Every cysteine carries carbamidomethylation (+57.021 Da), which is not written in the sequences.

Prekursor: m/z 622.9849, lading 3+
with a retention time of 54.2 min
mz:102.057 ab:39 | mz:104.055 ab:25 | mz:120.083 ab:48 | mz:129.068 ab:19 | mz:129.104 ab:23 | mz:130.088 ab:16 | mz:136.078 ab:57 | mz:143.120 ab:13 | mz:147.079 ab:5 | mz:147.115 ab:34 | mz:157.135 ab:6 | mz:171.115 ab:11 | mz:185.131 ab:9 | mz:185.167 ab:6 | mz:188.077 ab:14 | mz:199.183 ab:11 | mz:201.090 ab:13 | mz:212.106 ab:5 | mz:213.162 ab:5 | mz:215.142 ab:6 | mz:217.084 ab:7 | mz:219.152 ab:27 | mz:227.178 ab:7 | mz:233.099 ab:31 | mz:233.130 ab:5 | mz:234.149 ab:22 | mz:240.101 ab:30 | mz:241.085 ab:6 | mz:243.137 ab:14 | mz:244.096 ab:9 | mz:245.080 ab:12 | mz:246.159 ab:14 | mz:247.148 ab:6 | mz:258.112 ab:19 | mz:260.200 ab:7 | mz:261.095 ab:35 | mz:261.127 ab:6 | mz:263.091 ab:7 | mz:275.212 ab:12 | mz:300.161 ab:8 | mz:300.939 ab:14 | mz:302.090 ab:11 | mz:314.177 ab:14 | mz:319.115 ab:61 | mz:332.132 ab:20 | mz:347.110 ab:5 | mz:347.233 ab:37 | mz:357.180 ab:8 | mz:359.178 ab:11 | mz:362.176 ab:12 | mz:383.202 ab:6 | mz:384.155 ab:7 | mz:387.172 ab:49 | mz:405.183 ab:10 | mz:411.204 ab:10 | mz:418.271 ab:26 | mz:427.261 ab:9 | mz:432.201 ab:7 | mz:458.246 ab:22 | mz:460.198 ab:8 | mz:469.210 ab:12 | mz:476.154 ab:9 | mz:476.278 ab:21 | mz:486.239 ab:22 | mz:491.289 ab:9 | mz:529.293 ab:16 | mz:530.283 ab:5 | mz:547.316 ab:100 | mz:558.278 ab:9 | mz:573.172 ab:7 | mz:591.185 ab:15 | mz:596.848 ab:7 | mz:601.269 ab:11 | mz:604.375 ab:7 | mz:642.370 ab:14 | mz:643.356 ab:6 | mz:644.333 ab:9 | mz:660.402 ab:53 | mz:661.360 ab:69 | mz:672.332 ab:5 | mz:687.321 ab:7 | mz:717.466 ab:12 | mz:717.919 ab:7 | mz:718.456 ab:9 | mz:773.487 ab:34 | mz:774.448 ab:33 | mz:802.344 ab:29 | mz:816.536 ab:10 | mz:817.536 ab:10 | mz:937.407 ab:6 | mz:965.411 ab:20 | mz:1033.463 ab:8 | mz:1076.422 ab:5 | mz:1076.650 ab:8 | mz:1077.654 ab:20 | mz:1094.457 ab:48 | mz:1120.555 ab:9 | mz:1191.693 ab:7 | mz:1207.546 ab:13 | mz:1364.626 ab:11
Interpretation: ATTHFEDYELLAELSK
Probability correct: 99%
Modifications: none; Monoisotopic mass: 1865.9047 Da; Precursor mass error: +15.1 ppm; Explained intensity: 38%; Backbone bonds with an ion: 12 of 15; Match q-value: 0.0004; Residues the ladder does not order: A1-H4
Marked peaks: 547.316 [y5+]; 136.078 [immonium Y]; 660.402 [y6+]; 1094.457 [b9+]; 120.083 [immonium F]; 102.057 [immonium E]; 347.233 [y3+]; 147.115 [y1+]; 773.487 [y7+]; 802.344 [b7+]; 129.104 [y1-H2O+]; 234.149 [y2+]; 476.278 [y4+]; 965.411 [b8+]; 130.088 [y1-NH3+]; 314.177 [LAE internal]; 1207.546 [b10+]; 411.204 [b4+]; 558.278 [b5+]; 427.261 [ELLA internal]; 687.321 [b6+]; 530.283 [y5-NH3+]

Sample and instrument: Recorded for this sample: material: bacterial cells; medium: meat simulation medium; time: exponential growth phase. Protein cleavage by trypsin. Instrument: Q Exactive HF-X, HCD.